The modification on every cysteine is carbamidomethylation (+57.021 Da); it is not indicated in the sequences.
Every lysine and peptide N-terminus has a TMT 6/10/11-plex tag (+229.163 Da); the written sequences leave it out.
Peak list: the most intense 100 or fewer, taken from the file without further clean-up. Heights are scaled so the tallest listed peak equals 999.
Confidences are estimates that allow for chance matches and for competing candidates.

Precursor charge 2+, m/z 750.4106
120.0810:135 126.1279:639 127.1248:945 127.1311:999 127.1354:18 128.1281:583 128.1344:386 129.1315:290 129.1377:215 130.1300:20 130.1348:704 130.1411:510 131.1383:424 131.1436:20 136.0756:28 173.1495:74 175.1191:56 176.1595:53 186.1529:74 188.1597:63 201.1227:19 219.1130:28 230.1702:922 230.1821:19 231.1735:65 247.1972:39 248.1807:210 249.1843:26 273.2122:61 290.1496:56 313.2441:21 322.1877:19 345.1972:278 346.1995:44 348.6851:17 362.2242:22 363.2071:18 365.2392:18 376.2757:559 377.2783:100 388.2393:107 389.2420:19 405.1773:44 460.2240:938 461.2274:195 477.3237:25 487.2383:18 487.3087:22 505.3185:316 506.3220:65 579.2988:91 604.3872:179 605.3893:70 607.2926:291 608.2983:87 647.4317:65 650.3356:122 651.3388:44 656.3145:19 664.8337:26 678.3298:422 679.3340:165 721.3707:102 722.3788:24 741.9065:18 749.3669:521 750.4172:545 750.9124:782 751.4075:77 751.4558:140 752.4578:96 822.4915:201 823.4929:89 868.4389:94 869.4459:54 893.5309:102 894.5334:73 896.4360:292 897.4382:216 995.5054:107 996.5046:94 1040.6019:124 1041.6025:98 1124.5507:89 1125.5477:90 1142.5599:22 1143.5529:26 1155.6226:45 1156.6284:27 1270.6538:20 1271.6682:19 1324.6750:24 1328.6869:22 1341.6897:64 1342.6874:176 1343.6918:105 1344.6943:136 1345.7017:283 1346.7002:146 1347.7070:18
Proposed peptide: DDFAAFVEK (99%)
Modifications: only the fixed ones; Formula: C64[13C]8H108N12[15N]2O20; Monoisotopic mass: 1498.8073 Da; Error: -0.5 ppm; Matched intensity: 74%; Bond coverage: 7 of 8; Termini: one end was not made by the enzyme
Peak assignments:
* 127.13 = reporter ion
* 127.12 = reporter ion
* 460.22 = b2
* 230.17 = intact tag
* 130.13 = reporter ion
* 126.13 = reporter ion
* 128.13 = reporter ion
* 376.28 = y1
* 130.14 = reporter ion
* 131.14 = reporter ion
* 678.33 = b4
* 128.13 = reporter ion
* 505.32 = y2
* 896.44 = b6
* 607.29 = b3
* 129.13 = reporter ion
* 345.20 = b1
* 897.44 = b6 13C
* 129.14 = reporter ion
* 822.49 = y5
* 461.23 = b2 13C
* 604.39 = y3
* 679.33 = b4 13C
* 120.08 = imm(F)
* 1040.60 = y7
* 650.34 = a4
* 995.51 = b7
* 893.53 = y6
* 377.28 = y1 13C
* 1041.60 = y7 13C
* 996.50 = b7 13C
* 868.44 = a6
* 579.30 = a3
* 1125.55 = b8 13C
* 823.49 = y5 13C
* 1124.55 = b8
* 608.30 = b3 13C
* 894.53 = y6 13C
* 605.39 = y3 13C
* 506.32 = y2 13C
* 231.17 = intact tag 13C
* 290.15 = FAA internal
* 869.45 = a6 13C
* 1155.62 = y8
* 651.34 = a4 13C
* 346.20 = b1 13C
* 405.18 = DFAA internal
* 219.11 = FA internal
* 1156.63 = y8 13C
* 487.31 = y2-H2O
* 131.14 = reporter ion
* 130.13 = reporter ion
* 127.14 = reporter ion

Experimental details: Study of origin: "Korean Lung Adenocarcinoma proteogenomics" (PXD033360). Taxonomy: Homo sapiens. The proteins were cleaved with trypsin. Instrument = Q Exactive; fragmentation = HCD.